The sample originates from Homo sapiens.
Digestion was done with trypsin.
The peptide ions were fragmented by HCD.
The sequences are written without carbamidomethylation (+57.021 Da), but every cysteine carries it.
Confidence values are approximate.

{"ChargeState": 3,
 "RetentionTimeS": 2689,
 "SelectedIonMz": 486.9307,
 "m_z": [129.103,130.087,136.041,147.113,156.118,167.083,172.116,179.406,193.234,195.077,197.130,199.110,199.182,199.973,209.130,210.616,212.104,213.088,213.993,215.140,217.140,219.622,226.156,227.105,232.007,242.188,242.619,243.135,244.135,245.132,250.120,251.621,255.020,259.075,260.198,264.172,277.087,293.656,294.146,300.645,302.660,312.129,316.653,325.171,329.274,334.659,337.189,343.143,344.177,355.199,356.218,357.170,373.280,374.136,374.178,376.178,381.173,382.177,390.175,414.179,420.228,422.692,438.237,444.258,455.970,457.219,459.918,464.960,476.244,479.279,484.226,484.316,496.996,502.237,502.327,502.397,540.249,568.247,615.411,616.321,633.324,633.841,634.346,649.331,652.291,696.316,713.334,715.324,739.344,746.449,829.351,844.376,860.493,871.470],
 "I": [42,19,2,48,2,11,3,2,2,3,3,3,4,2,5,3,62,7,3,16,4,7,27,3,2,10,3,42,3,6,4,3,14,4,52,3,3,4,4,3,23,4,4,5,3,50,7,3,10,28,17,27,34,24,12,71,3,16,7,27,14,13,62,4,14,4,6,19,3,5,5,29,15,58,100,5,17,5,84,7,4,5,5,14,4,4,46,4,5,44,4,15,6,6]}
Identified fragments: 147.11 y1, 260.20 y2, 373.28 y3, 502.33 y4, 615.41 y5, 746.45 y6, 860.49 y7, 479.28 y8^2, 226.16 b2, 355.20 b3, 502.24 b4, 251.62 b4^2, 713.33 b6, 357.17 b6^2, 844.38 b7, 422.69 b7^2, 129.10 y1-H2O, 130.09 y1-NH3, 242.19 y2-H2O, 484.32 y4-H2O, 209.13 b2-NH3, 337.19 b3-H2O, 438.24 b4-CH4SO, 484.23 b4-H2O, 242.62 b4-H2O^2, 649.33 b6-CH4SO, 696.32 b6-NH3, 414.18 b7-NH3^2, 199.11 int. PE-CO, 212.10 int. PN, 215.14 int. LE-CO, 217.14 int. ML-CO, 227.11 int. PE, 243.14 int. LE, 245.13 int. ML, 259.08 int. EM[+15.9949]-H2O, 277.09 int. EM[+15.9949], 343.14 int. PNM, 356.22 int. LEI, 374.18 int. MLE
Candidate: KPEM[+15.9949]PNMLEILK, 99%
Modifications: oxidation on M4
Formula: C64H111N15O19S2
Explained intensity: 68%
Bond coverage: 10 of 11
Species: Homo sapiens
Residues whose order the peaks leave open: K1-P2